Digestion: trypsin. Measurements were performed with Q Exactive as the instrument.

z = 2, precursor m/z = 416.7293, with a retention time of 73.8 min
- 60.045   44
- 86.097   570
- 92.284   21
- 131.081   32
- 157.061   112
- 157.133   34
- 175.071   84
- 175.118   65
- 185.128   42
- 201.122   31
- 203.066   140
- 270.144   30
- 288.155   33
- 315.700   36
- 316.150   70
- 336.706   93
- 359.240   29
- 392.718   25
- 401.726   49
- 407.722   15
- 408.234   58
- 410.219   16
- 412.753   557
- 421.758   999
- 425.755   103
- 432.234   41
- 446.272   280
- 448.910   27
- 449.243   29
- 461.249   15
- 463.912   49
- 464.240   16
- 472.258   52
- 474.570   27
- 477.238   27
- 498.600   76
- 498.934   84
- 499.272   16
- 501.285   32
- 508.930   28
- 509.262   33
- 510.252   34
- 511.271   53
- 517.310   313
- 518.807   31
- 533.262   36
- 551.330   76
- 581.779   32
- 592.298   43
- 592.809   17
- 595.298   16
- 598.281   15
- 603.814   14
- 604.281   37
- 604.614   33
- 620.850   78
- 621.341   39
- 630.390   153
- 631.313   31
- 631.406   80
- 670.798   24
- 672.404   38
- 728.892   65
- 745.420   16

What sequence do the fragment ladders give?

The precursor m/z of 416.7293 at charge 2+ translates to a neutral mass of 831.444 Da.

The y series goes from the C-terminus, and its starting value is water plus a proton (19.018):
y1 175.118: +156.100 = R
y3 359.240: +184.122 = possibly A + L/I (order not shown)
y4 446.272: +87.032 = S
y5 517.310: +71.038 = A
y6 630.390: +113.080 = L/I
y7 745.420: +115.030 = D
Last y -> MH+ (whole peptide): 87.03 = S

b-ion series, N-terminus onward, starting at 1.007 (a proton):
b2 203.066: +202.059 = possibly A + M, or D + S (order not shown)
b3 316.150: +113.084 = L/I

So far the sequence reads SDLAS[184.122]R, with masses in place of the unread parts. L stands for leucine or isoleucine, which have the same mass.

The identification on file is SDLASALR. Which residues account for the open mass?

AL accounts for the 184.122 gap (calc. 184.121).
The peptide's calculated mass is 831.445 Da.

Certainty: very strong
Ions assigned:
175.12  y1 +R
359.24  y3 +AL
446.27  y4 +S
517.31  y5 +A
630.39  y6 +L
315.70  y6 2+
745.42  y7 +D
203.07  b2 +SD
316.15  b3 +L
60.05  a1
175.07  a2
288.16  a3
407.72  prec-H2O 2+
86.10  imm(L/I)